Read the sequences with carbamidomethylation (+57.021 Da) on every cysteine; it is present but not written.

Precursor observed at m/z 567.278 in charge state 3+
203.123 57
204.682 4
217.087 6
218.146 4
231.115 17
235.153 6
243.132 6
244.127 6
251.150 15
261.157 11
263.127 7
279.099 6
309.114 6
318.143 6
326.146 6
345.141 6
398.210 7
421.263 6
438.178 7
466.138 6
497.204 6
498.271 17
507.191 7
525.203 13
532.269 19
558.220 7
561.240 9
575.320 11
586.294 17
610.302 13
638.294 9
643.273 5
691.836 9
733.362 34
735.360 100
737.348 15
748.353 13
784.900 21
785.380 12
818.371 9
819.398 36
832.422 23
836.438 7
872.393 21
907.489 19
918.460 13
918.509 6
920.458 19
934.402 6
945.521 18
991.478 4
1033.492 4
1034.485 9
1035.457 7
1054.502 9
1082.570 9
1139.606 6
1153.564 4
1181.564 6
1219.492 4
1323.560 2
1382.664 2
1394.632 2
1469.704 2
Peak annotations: 735.360 = y13++, 203.123 = a2, 733.362 = y6, 832.422 = y7, 784.900 = y14++, 945.521 = y8, 231.115 = b2, 586.294 = y5, 251.150 = internal HL, 261.157 = y2, 691.836 = y12++, 561.240 = b5, 1082.570 = y9, 398.210 = y3, 244.127 = y2-NH3, 318.143 = b3, 326.146 = internal STH, 1139.606 = y10, 1469.704 = y13, 1382.664 = y12
Peptide candidates: {"MVSENGHLVFSTHNK": 0.99}
Modified residues: none
Bond coverage: 11 of 14
Residues whose order the peaks leave open: E4-N5, S11-T12, N14-K15

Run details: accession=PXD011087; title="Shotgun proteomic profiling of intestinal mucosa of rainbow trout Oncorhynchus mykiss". The sample is from Oncorhynchus mykiss. Conditions of this sample: material: posterior intestinal mucosa; treatment: Yersinia ruckeri biotype 2 (A7959-11) bath exposure; time: 3 days post exposure; extract: FASP tryptic digest. For digestion, trypsin was used. Recorded on TripleTOF 5600.